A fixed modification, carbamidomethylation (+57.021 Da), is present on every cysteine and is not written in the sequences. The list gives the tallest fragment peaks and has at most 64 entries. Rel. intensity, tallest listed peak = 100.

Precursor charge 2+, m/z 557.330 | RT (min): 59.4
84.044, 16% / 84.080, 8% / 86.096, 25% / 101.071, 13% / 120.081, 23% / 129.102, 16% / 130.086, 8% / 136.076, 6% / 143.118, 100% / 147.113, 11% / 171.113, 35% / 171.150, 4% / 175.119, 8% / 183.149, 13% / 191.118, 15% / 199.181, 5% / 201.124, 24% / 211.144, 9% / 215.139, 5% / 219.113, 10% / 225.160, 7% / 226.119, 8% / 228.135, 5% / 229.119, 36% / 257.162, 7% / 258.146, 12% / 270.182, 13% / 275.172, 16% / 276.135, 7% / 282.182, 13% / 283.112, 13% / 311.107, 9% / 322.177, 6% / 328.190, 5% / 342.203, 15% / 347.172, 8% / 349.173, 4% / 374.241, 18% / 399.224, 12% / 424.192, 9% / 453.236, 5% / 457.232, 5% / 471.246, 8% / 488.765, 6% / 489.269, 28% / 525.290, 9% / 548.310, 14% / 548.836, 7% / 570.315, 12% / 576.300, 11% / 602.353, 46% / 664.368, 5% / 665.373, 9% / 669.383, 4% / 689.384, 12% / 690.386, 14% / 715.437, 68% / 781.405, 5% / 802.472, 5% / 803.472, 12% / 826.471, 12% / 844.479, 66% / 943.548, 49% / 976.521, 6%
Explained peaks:
| m/z | ion |
|---|---|
| 147.113 | y1 |
| 275.172 | y2 |
| 374.241 | y3 |
| 489.269 | y4 |
| 602.353 | y5 |
| 715.437 | y6 |
| 844.479 | y7 |
| 943.548 | y8 |
| 171.113 | b2 |
| 270.182 | b3 |
| 399.224 | b4 |
| 129.102 | y1-H2O |
| 130.086 | y1-NH3 |
| 257.162 | y2-H2O |
| 258.146 | y2-NH3 |
| 826.471 | y7-H2O |
| 143.118 | a2 |
| 201.124 | int. VE-CO |
| 228.135 | int. VQ |
| 229.119 | int. VE |
| 328.190 | int. VVE |
| 342.203 | int. VEI |
| 471.246 | int. EIID |
| 84.044 | Imm-E-H2O |
| 84.080 | Imm-K-NH3 |
| 86.096 | Imm-L/I |
| 101.071 | Imm-Q |
Candidate: AVVEIIDVQK, very strong, 99%
Molecular formula: C50H88N12O16
Theoretical neutral mass: 1112.6441 Da
Intensity explained: 68%
Backbone bonds with an ion: 8 of 9
Source protein: Probable alanine--tRNA ligase, chloroplastic (KIW84_050017, A0A9D5A8U8)
Protein positions: 600-609
Residues the ladder does not order: A1-V2
Probably mixed in: M[Oxidation]YLLGGLSDK/2 at m/z 556.79, with b2 311.107, y3 349.173, b3 424.192, y6 576.300, y7 689.384, y8 802.472

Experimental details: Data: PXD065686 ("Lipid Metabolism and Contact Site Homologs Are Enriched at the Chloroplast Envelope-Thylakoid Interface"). The sample material stems from Lathyrus oleraceus. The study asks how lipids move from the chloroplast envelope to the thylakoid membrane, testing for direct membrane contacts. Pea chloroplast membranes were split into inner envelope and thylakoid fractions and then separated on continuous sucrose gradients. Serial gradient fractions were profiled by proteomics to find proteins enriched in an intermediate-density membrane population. Recorded for this sample: material: chloroplast membrane fraction; extract: sucrose gradient membrane fraction, in-gel tryptic digest. The protein sample was treated with trypsin for digestion. For these measurements the instrument was Orbitrap Eclipse.